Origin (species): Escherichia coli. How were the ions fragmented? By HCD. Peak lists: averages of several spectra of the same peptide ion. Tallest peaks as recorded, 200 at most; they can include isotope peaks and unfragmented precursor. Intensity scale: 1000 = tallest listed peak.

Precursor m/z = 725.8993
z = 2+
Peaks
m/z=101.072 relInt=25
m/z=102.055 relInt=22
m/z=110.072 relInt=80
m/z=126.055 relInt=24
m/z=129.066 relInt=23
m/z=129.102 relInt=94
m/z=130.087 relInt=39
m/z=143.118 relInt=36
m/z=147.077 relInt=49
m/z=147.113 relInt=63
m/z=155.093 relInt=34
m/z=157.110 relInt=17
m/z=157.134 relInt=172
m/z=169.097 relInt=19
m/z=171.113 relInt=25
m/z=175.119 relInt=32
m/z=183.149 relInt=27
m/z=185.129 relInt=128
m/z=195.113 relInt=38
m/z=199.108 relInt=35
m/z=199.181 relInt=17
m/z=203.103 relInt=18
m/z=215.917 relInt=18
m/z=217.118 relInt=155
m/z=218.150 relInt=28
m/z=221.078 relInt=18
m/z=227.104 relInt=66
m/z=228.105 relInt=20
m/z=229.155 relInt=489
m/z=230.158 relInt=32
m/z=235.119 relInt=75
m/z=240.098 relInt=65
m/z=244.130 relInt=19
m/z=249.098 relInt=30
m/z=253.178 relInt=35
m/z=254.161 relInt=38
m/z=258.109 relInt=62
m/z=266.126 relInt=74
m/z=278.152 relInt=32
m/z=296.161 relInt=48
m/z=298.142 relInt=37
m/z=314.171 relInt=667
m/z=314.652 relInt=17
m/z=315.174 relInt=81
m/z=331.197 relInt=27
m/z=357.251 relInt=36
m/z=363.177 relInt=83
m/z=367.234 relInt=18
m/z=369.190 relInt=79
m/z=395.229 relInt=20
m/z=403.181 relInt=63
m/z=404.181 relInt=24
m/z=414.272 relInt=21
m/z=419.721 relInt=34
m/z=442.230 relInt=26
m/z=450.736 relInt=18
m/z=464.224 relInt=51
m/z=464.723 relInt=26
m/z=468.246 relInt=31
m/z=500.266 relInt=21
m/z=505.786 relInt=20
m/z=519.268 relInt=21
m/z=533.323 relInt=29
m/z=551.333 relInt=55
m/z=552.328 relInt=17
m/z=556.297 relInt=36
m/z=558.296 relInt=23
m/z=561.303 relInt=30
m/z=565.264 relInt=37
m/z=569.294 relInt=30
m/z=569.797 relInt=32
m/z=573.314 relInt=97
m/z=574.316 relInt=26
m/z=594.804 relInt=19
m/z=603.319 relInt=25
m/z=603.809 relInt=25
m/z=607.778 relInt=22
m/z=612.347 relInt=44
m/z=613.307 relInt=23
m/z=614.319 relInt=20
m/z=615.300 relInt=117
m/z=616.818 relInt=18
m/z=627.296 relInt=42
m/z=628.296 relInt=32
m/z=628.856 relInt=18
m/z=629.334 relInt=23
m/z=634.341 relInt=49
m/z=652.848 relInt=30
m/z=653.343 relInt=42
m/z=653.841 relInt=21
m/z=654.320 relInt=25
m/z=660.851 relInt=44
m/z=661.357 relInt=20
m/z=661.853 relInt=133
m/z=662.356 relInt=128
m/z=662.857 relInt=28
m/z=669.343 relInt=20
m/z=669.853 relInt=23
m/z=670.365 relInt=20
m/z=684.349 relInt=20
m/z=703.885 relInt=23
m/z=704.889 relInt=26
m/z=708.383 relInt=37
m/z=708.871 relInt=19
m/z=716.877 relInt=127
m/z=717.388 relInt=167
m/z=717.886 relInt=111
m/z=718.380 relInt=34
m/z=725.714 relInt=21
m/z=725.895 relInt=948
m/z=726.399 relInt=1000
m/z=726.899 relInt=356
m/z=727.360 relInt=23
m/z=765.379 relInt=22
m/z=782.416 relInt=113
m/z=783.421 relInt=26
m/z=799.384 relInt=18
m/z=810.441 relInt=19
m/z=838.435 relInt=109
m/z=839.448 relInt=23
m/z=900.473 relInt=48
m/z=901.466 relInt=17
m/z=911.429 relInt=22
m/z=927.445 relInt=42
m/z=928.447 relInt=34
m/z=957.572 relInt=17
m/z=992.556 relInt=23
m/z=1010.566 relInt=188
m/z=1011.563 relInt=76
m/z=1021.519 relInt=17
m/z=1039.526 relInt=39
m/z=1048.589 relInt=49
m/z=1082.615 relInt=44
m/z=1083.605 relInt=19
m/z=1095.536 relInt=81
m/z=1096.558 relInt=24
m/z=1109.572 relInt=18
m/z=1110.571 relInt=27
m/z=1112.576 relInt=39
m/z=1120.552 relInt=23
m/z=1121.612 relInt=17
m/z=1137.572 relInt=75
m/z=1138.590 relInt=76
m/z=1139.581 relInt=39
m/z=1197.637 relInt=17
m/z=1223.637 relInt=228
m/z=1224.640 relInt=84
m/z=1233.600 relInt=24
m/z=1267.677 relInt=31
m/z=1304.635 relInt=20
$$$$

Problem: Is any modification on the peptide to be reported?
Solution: No, there is none to report.

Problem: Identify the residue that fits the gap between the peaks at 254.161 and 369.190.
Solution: It works out to 115.029, which fits aspartate (D) (residue mass 115.027).

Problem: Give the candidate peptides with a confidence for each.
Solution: RPDFLRDHPAVK [99%]

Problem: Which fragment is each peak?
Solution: 726.40 -> precursor(2+) iso1, 725.90 -> precursor(2+), 229.16 -> y2-NH3, 726.90 -> precursor(2+) iso2, 717.39 -> precursor-NH3(2+), 717.89 -> precursor-NH3(2+) iso1, 129.10 -> y1-H2O, 110.07 -> imm(H), 369.19 -> b3, 147.11 -> y1, 551.33 -> y5, 900.47 -> b7, 1082.62 -> y9, 653.34 -> b11(2+) iso1, 130.09 -> y1-NH3, 254.16 -> b2, 718.38 -> precursor-NH3(2+) iso2, 230.16 -> y2-NH3 iso1, 652.85 -> b11(2+), 442.23 -> b7-NH3(2+), 603.32 -> b10(2+), 629.33 -> b5, 414.27 -> y4, 519.27 -> b8(2+), 653.84 -> b11(2+) iso2, 1083.61 -> y9 iso1, 594.80 -> b10-NH3(2+), 450.74 -> b7(2+), 901.47 -> b7 iso1, 552.33 -> y5 iso1, 1197.64 -> y10

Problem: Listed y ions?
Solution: y1, y4, y5, y9 and y10.

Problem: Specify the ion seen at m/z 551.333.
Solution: m/z 551.333: y5, the last 5 residues (HPAVK), charge 1+.